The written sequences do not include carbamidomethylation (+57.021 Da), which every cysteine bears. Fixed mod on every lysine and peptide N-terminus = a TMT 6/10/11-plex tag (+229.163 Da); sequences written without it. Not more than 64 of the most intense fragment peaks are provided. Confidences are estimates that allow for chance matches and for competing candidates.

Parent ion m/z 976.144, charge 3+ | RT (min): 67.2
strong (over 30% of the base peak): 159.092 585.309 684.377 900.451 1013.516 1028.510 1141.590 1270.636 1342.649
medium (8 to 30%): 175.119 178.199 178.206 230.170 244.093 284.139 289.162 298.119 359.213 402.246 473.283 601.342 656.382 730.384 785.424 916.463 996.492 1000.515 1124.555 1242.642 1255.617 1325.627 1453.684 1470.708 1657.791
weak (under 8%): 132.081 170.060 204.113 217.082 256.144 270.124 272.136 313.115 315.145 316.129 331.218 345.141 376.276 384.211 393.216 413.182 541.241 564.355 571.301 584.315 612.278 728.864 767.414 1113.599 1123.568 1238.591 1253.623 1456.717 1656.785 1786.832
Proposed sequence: EPEVTDQLEWQSNQPWEQALNR (99%)
PTMs: only the fixed ones
Theoretical neutral mass: 2925.4096 Da
Backbone bonds with an ion: 19 of 21
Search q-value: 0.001
Source protein: Apolipoprotein E (Apoe, P08226)
Neutral mass: 2925.410 Da
What each peak is: [(175.119, "y1"), (289.162, "y2"), (402.246, "y3"), (473.283, "y4"), (601.342, "y5"), (730.384, "y6"), (916.463, "y7"), (1013.516, "y8"), (1255.617, "y10"), (1342.649, "y11"), (1470.708, "y12"), (1656.785, "y13"), (359.213, "b1"), (585.309, "b3"), (684.377, "b4"), (785.424, "b5"), (900.451, "b6"), (1028.510, "b7"), (1141.590, "b8"), (1270.636, "b9"), (1456.717, "b10"), (272.136, "y2-NH3"), (584.315, "y5-NH3"), (996.492, "y8-NH3"), (1238.591, "y10-NH3"), (1325.627, "y11-NH3"), (1453.684, "y12-NH3"), (767.414, "b5-H2O"), (331.218, "a1"), (656.382, "a4"), (1000.515, "a7"), (1113.599, "a8"), (1242.642, "a9"), (217.082, "internal-TD"), (244.093, "internal-DQ"), (256.144, "internal-PW-CO"), (284.139, "internal-PW"), (298.119, "internal-EW-H2O"), (315.145, "internal-WQ"), (316.129, "internal-EW"), (345.141, "internal-TDQ"), (413.182, "internal-PWE"), (541.241, "internal-QPWE"), (612.278, "internal-PWEQA"), (159.092, "imm. W"), (230.170, "intact tag"), (1657.791, "y13+i")]

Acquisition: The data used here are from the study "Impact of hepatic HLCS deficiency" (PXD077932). The sample originates from Mus musculus. The sample: run type: fraction series; material: liver; genotype: Hlcs floxed; time: 24 h fasted; tmt mix: eGFP-injected control and iCre-injected Hlcs liver knockout; fraction: 20. The proteins had been digested by trypsin. MS2 spectra: HCD, acquired on Orbitrap Fusion Lumos.